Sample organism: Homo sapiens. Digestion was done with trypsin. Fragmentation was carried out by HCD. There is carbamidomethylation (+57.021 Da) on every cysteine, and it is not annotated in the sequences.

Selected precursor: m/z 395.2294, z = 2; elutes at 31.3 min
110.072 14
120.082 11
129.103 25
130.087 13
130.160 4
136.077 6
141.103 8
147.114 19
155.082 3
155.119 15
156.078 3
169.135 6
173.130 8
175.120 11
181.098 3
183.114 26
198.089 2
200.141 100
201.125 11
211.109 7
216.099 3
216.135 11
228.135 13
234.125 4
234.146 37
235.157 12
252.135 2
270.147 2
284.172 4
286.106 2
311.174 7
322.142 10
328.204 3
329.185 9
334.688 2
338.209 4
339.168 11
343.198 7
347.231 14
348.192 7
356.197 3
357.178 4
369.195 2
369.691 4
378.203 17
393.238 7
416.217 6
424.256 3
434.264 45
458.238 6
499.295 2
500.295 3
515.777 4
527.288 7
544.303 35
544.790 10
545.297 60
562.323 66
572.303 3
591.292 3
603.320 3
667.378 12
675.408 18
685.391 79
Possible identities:
#1 NLQSLSK	99%
Chemical formula: C33H60N10O12
Cleavages seen: 6 of 6
Source protein: Mediator of RNA polymerase II transcription subunit 13 (MED13, Q9UHV7)
Position in protein: 1884-1890
Protein's organism: Homo sapiens
Measured neutral mass: 788.444 Da
Order not fixed by the main ion series: none
Fragment matches:
a2 200.14
y5 562.32
y5-NH3 545.30
y4 434.26
y2 234.15
int. SL-H2O 183.11
y1-H2O 129.10
y1 147.11
y6 675.41
y3 347.23
b2 228.14
y1-NH3 130.09
int. SL 201.13
y2-H2O 216.14
b3-NH3 339.17
int. LQS 329.19
int. SL-CO 173.13
int. LQS-H2O 311.17
b2-NH3 211.11
int. QSLS 416.22
y6(2+) 338.21
b3 356.20
a3 328.20
int. QS 216.10
int. QS-H2O 198.09